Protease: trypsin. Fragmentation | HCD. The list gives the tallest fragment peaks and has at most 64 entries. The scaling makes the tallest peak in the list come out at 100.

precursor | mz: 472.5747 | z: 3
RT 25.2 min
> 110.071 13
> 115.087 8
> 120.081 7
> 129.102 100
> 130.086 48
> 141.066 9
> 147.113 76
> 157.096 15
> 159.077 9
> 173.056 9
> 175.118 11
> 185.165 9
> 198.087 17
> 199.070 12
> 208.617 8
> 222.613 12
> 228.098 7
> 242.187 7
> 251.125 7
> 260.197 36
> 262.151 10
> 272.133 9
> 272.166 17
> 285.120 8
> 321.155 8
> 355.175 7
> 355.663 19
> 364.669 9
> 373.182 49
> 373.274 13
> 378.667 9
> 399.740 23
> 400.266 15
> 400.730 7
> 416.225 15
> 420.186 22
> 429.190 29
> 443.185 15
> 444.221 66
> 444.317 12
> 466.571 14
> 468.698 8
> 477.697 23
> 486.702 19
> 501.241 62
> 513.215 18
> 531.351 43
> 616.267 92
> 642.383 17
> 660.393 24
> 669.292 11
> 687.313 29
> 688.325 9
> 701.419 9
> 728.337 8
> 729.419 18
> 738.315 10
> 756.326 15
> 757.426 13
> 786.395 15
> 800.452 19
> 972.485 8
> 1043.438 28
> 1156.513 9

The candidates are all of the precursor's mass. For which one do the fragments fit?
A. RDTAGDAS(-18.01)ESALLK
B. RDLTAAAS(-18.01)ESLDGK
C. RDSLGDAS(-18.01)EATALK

A, RDTAGDAS(-18.01)ESALLK. In terms of matched b and y ions, the counts are 24 for A, 2 for B and 5 for C.

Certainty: 90%
Assignments:
mz,ion
129.102,y1-H2O+
130.086,y1-NH3+
141.066,int. AS(-18.01)
147.113,y1+
159.077,int. SA
173.056,int. GD
199.070,int. S(-18.01)E
222.613,b4++
242.187,y2-H2O+
251.125,b5++
260.197,y2+
272.133,b2+
355.175,b3-H2O+
373.182,b3+
373.274,y3+
378.667,b8++
400.730,y8++
416.225,a4+
443.185,b9++
444.221,b4+
444.317,y4+
466.571,prec-H2O+++
477.697,b10-H2O++
486.702,b10++
501.241,b5+
513.215,b11-H2O++
531.351,y5+
616.267,b6+
642.383,y6-H2O+
660.393,y6+
669.292,b7-H2O+
687.313,b7+
729.419,y7+
738.315,b8-H2O+
756.326,b8+
800.452,y8+
972.485,y10+
1043.438,b11+
1156.513,b12+